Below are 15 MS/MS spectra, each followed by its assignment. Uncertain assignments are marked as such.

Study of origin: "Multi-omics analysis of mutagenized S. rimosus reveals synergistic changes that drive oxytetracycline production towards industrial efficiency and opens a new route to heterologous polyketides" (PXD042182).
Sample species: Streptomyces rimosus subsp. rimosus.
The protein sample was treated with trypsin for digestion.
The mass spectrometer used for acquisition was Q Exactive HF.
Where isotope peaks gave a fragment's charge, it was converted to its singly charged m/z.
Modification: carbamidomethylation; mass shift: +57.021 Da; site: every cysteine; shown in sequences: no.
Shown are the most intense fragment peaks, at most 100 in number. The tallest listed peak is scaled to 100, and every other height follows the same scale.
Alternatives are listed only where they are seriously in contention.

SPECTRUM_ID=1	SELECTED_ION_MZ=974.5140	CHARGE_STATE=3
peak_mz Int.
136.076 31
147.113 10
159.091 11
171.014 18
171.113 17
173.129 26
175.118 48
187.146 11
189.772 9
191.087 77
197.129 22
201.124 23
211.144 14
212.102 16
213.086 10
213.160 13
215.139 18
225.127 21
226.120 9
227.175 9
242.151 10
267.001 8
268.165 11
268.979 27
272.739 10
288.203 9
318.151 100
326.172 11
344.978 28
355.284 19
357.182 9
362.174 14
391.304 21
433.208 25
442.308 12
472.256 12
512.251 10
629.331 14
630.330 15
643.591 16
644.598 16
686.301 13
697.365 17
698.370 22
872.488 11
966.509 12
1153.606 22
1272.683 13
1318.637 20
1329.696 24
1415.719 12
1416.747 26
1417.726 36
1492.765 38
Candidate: unknown

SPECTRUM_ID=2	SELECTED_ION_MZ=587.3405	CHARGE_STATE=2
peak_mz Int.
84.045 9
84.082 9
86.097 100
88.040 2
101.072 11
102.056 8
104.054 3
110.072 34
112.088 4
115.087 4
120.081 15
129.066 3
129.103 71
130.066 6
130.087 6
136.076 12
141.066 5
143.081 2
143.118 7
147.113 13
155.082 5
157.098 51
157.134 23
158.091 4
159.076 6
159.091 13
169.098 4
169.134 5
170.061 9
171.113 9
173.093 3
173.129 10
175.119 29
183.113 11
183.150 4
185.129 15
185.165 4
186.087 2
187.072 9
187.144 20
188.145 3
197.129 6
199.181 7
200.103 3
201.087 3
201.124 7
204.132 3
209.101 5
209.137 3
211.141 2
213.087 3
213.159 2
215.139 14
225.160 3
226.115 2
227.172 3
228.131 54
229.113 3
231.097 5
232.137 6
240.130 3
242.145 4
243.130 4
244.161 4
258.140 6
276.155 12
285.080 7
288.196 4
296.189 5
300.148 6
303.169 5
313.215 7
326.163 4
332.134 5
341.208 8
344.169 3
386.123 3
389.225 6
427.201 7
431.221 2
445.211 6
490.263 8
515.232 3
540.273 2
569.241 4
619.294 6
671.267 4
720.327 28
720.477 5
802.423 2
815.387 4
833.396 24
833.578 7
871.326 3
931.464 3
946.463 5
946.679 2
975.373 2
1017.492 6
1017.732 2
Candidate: none found

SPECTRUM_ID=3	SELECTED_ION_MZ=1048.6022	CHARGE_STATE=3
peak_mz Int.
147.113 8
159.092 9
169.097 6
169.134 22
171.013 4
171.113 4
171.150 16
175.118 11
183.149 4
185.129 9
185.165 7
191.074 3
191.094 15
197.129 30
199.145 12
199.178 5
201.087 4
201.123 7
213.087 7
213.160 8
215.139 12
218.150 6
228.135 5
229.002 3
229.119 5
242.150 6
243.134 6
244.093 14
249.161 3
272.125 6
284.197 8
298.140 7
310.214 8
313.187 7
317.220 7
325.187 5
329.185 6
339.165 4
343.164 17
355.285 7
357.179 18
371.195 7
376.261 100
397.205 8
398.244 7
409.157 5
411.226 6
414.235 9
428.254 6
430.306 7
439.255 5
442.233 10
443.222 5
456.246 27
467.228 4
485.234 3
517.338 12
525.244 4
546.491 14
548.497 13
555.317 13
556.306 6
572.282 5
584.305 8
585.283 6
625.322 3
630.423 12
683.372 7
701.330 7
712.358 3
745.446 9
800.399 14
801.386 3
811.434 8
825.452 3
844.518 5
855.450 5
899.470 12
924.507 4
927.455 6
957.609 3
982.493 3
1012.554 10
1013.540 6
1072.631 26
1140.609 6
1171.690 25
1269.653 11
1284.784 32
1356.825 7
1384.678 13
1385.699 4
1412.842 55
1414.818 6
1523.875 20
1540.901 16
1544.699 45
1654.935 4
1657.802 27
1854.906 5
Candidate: unidentified

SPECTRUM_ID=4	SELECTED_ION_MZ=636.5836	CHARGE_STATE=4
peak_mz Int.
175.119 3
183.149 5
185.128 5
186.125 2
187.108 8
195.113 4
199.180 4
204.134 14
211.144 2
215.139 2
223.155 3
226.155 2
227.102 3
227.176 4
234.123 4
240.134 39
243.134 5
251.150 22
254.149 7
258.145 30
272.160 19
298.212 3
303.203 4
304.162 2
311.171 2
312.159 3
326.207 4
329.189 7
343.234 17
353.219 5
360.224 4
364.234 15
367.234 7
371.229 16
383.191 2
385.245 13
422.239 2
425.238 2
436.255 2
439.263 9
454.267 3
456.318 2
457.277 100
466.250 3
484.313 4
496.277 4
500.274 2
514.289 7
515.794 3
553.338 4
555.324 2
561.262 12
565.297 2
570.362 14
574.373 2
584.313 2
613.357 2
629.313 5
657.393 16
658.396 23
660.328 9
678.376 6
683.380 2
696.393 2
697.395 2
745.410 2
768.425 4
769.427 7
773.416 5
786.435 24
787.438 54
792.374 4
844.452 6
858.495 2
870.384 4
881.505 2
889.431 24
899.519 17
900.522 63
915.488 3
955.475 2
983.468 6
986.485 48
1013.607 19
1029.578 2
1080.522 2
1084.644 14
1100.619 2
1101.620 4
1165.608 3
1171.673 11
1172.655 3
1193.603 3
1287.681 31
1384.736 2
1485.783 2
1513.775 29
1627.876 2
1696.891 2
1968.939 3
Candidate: unidentified

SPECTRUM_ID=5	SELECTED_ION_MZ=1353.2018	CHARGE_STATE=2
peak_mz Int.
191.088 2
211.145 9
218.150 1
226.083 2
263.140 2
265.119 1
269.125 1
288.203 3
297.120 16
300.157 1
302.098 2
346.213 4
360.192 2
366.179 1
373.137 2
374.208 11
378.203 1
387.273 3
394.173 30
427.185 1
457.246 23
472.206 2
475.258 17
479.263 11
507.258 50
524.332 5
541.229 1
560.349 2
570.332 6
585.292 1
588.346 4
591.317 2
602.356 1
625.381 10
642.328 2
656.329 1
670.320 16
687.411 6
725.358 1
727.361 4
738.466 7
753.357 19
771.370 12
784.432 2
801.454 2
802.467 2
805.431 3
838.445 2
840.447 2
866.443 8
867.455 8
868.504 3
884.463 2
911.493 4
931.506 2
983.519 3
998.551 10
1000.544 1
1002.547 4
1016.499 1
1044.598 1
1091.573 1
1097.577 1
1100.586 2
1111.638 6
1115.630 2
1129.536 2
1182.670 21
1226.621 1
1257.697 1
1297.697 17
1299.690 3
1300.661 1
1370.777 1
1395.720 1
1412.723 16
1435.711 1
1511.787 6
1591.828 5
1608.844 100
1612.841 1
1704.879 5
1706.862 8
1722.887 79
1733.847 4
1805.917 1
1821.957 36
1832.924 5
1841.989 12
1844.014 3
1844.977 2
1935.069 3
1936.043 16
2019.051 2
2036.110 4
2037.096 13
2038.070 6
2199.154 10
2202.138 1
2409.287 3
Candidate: none found

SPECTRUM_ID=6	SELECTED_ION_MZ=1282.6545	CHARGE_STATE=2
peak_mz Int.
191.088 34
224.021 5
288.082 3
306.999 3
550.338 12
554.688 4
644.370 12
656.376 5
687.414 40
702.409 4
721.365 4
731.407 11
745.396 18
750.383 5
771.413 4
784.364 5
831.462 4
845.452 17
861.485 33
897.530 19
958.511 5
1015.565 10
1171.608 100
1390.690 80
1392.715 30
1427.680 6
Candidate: not identified

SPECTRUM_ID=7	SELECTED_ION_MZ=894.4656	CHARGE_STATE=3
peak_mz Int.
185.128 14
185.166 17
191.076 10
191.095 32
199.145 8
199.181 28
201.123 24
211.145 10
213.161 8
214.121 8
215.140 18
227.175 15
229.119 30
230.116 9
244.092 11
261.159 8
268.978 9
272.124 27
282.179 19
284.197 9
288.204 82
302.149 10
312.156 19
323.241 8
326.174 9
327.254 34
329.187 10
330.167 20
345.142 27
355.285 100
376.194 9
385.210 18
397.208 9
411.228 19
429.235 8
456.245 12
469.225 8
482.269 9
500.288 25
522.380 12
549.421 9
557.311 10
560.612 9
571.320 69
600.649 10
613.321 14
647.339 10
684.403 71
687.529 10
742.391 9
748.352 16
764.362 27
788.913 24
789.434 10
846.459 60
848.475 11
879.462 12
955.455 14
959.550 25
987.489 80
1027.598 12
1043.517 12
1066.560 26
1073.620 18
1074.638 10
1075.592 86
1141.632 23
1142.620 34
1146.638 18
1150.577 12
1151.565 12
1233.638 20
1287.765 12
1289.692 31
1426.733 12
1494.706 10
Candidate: none found

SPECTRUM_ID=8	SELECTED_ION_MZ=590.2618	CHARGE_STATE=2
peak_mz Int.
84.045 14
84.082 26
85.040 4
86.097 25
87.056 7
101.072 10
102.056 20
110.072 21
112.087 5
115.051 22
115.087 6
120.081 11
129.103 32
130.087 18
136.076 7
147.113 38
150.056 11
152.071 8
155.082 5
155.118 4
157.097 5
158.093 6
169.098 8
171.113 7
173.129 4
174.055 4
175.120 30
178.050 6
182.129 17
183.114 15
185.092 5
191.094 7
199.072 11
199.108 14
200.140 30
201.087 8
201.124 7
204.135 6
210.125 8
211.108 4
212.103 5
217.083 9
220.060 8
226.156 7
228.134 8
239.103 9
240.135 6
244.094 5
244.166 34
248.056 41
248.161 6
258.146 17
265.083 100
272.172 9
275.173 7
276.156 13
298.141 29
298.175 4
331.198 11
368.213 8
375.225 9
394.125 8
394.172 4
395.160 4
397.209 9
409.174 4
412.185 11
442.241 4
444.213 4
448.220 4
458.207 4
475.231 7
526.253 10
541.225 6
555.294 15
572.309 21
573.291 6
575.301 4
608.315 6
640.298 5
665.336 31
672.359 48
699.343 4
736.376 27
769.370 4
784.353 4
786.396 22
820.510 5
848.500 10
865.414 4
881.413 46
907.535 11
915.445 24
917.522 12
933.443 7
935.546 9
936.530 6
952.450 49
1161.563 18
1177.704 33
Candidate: no confident match

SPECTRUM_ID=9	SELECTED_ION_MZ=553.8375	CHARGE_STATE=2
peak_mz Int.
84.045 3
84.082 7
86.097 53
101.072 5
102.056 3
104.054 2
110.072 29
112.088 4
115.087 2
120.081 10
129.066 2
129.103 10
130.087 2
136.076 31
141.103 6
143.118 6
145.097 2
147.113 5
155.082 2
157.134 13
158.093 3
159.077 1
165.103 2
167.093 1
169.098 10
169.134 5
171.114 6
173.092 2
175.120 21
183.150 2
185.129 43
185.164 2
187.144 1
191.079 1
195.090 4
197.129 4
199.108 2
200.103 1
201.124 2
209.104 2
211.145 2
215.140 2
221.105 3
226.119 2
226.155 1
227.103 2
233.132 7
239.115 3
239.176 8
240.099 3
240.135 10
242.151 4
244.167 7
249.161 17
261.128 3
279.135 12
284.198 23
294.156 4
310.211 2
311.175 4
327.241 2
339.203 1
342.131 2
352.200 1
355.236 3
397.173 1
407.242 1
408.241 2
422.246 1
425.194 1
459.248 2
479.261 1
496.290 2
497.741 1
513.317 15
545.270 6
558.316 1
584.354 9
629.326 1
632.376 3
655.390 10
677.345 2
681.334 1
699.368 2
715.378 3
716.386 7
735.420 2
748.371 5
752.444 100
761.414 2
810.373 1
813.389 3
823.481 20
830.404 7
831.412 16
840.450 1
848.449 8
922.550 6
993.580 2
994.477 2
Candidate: unassigned

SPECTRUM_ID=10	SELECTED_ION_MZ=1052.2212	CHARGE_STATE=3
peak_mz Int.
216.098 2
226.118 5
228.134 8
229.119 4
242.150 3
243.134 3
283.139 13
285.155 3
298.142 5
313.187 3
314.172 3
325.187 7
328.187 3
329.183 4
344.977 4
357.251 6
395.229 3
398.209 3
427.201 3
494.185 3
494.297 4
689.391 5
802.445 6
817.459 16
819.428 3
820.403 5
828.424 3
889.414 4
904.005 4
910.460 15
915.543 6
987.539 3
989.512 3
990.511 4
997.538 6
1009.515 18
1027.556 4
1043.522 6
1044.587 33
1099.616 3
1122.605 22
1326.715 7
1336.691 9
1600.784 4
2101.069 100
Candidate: unidentified

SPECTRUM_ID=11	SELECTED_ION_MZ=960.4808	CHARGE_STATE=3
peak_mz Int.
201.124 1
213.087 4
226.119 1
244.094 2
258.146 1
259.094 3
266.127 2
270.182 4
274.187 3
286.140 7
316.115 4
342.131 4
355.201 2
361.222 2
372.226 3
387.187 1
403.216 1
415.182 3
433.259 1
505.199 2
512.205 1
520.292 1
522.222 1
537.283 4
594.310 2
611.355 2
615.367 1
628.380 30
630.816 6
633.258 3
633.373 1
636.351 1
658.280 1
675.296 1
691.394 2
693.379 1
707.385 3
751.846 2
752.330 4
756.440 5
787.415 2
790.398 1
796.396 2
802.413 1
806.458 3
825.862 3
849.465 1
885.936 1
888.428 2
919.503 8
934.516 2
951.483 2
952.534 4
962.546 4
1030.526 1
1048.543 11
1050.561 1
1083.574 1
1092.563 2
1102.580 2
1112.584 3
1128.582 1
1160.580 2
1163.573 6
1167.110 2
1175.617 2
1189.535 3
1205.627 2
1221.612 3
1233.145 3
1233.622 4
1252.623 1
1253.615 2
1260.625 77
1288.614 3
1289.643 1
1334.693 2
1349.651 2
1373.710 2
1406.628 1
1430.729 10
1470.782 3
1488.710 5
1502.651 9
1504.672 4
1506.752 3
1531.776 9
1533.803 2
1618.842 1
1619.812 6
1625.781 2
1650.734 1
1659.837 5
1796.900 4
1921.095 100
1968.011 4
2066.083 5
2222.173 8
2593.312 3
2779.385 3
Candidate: none found

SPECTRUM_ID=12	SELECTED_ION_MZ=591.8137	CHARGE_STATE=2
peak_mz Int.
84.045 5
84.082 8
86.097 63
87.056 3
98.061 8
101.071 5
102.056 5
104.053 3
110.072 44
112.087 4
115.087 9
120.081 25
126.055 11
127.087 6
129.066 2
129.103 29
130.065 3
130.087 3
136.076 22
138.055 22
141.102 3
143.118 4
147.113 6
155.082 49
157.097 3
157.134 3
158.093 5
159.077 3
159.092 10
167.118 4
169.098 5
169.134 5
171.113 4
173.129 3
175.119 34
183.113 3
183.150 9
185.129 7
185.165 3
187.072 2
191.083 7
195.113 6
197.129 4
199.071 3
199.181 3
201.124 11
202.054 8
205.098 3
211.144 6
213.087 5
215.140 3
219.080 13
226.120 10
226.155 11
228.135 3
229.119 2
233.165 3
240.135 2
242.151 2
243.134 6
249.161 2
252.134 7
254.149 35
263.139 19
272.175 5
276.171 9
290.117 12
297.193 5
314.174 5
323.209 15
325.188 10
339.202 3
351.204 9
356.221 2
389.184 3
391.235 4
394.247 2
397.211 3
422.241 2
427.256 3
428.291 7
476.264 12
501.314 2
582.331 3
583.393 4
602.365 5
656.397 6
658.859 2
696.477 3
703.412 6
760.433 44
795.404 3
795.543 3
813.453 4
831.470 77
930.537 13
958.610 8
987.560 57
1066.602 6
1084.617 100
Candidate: no peptide assigned

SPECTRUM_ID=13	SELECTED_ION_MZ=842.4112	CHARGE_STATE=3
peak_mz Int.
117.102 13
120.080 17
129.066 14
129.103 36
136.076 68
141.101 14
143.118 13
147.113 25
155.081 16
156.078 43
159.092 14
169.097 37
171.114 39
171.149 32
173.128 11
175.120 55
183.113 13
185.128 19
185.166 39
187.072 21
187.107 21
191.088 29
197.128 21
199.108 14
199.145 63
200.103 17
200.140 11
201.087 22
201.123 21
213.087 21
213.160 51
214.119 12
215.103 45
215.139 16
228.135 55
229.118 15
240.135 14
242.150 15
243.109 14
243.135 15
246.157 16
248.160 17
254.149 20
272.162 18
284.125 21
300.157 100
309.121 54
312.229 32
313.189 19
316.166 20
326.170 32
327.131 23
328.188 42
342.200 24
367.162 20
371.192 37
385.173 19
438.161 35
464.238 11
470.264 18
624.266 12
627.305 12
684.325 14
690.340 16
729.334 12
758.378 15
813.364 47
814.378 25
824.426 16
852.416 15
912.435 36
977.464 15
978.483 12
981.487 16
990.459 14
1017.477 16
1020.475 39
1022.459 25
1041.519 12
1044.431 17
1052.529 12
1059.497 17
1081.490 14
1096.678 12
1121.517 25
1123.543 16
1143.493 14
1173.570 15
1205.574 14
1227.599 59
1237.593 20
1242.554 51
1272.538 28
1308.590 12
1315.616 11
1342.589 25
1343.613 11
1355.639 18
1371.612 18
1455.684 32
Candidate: unidentified

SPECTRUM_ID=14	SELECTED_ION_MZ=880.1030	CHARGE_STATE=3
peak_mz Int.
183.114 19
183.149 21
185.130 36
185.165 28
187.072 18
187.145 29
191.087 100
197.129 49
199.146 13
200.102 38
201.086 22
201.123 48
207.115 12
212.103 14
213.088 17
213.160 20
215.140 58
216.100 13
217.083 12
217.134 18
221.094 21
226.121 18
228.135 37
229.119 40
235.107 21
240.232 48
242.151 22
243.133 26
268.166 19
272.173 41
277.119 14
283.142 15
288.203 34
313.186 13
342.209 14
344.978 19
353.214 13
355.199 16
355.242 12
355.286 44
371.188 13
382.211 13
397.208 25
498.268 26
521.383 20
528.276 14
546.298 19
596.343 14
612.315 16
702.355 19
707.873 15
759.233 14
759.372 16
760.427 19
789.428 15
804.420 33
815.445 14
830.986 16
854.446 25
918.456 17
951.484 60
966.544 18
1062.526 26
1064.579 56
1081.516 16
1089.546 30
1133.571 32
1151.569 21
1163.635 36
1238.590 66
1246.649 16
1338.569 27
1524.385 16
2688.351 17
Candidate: not identified

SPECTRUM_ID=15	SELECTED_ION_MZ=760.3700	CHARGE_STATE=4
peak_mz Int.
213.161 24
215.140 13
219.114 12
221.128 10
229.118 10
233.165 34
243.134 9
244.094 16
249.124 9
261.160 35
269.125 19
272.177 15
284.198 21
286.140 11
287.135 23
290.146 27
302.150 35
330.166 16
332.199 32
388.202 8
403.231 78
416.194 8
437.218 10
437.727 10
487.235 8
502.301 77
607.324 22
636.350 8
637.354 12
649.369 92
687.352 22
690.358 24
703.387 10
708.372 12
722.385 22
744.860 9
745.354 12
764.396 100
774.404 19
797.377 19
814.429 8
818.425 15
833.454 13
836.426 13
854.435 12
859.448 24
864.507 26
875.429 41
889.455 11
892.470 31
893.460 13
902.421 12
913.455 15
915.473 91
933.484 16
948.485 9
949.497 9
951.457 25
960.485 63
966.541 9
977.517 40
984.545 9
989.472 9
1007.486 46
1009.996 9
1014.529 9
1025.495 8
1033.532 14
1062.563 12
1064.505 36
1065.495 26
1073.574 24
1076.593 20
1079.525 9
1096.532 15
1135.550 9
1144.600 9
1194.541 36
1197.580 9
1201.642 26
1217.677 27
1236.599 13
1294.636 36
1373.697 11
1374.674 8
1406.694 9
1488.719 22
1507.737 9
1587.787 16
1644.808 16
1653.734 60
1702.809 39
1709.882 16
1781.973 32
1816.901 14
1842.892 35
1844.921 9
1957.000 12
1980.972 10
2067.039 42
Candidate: ANTFAEDGLYLPTHTGLTAGDQDFVIDR at M+1
Confidence: 90%
Bonds covered: 17 of 27 | Order not fixed by the main ion series: F4-L11, P12-T13, G16-L17, D27-R28
Interpreted peaks: 244.094: internal-AGD, 269.125: b3-H2O, 286.140: internal-DGL, 287.135: b3, 290.146: y2, 403.231: y3, 416.194: b4-H2O, 437.218: internal-PTHT, 437.727: y7-H2O++, 487.235: b5-H2O, 502.301: y4, 607.324: internal-PTHTGL, 649.369: y5, 764.396: y6, 875.429: y7-NH3, 892.470: y7, 913.455: y17-NH3++, 951.457: y26+++, 989.472: y27+++, 1007.486: y8, 1064.505: y9, 1135.550: y10, 1236.599: y11, 1374.674: b26++, 1406.694: y13, 1507.737: y14, 1644.808: y15, 1842.892: y17